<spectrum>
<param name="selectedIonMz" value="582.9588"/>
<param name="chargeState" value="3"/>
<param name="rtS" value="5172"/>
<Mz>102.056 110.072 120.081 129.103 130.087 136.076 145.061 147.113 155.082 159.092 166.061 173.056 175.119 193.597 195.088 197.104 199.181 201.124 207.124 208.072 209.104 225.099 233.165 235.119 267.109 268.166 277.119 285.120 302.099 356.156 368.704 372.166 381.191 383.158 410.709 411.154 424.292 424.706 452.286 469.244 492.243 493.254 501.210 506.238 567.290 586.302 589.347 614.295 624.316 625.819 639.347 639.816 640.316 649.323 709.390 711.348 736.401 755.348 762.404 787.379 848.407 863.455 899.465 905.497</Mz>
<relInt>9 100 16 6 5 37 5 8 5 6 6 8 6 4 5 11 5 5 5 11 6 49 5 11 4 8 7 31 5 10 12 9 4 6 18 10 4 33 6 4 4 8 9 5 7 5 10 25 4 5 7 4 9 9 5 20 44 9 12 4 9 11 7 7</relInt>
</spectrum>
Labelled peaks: immonium E = 102.056, immonium H = 110.072, immonium F = 120.081, immonium Y = 136.076, internal-PG = 155.082, a2 = 197.104, internal-PH-CO = 207.124, internal-AH = 209.104, b2 = 225.099, internal-PH = 235.119, y2-H2O = 267.109, internal-PGL = 268.166, internal-FE = 277.119, y2 = 285.120, y3 = 356.156, y7 2+ = 368.704, b3 = 372.166, b7 2+ = 424.706, internal-PGLLA = 452.286, y4 = 469.244, b4 = 501.210, b8 2+ = 506.238, y10 2+ = 567.290, a5 = 586.302, internal-PGLLAH = 589.347, b5 = 614.295, y6 = 639.347, b11 2+ = 639.816, b6 = 711.348, y7 = 736.401, b7 = 848.407, y8 = 899.465
Candidate sequences:
- SHFELPHYPGLLAHQ[+0.9840] - almost certain, 99%
Molecular formula: C82H115N21O22
Precursor mass error: +1.2 ppm
Bonds covered: 11 of 14
Precursor neutral mass: 1745.855 Da
Order not shown by the fragments: S1-H2, G10-L11, H14-Q15

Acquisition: The origin of the sample is Homo sapiens. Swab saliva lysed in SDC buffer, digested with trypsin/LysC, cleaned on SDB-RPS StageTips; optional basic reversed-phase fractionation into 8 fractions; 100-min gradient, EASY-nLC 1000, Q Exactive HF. Experimental condition: material: saliva; clinical group: healthy; fraction: 3. MS2 fragmentation method: HCD.